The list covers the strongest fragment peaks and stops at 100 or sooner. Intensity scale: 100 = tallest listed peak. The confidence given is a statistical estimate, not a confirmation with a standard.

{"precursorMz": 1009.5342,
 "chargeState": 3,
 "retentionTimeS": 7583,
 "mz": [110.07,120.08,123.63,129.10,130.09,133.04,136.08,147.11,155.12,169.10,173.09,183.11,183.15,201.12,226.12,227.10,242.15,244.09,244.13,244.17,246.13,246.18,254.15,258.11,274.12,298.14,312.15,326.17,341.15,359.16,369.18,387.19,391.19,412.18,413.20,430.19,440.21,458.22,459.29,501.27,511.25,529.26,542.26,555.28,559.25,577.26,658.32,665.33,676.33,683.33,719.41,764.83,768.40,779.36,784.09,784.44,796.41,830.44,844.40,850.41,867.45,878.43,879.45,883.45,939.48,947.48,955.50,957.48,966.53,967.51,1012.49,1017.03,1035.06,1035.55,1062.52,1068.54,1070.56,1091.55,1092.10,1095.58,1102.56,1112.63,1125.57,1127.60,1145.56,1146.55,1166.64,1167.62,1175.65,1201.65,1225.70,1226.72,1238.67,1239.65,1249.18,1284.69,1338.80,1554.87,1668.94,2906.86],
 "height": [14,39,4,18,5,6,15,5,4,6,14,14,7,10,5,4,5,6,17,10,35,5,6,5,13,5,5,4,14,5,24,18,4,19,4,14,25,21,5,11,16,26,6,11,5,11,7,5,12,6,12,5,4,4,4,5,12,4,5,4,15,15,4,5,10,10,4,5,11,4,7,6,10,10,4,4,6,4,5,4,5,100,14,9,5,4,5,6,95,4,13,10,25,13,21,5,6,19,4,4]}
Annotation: immonium F at 120.08, y1-H2O at 129.10, y1-NH3 at 130.09, y1 at 147.11, int(PA) at 169.10, int(TA) at 173.09, int(VT-H2O) at 183.11, int(VT) at 201.12, int(TAA-H2O) at 226.12, int(QI) at 242.15, int(DQ) at 244.09, int(TAA) at 244.13, y2 at 246.18, b4-H2O at 369.18, b4 at 387.19, b5-H2O at 440.21, b5 at 458.22, y4 at 459.29, a6 at 501.27, b6-H2O at 511.25, b6 at 529.26, int(PALGTD) at 555.28, b7-H2O at 658.32, b7 at 676.33, y19++ at 1035.06, y10 at 1112.63, y22-H2O++ at 1166.64, y22++ at 1175.65, y23++ at 1249.18, y24++ at 1284.69, y12 at 1338.80, y14 at 1554.87
Plausible peptides: {"ADVTAAFPALGTDQISELIPGKEELNVVK selected as M+1": "90%"}
Mods: none
Formula: C135H221N33O45
Calculated mass: 3024.6019 Da
Matched intensity: 52%
Measured neutral mass: 3025.581 Da (M+1 peak)
Residues whose order the peaks leave open: A1-T4, P8-L10, G11-I15, S16-E17, P20-L25, N26-V27

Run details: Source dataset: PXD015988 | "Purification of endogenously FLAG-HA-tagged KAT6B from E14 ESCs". The sample comes from Mus musculus. Sample details: strain: E14 embryonic stem cells; material: nuclear extract; genotype: endogenous N-terminal FLAG-HA-tagged Kat6b; treatment: FLAG affinity purification, bait KAT6B; extract: anti-FLAG pull-down eluate, in-gel trypsin digest. The enzyme used for digestion was trypsin. Precursors were fragmented using HCD; instrument: Orbitrap Fusion Lumos.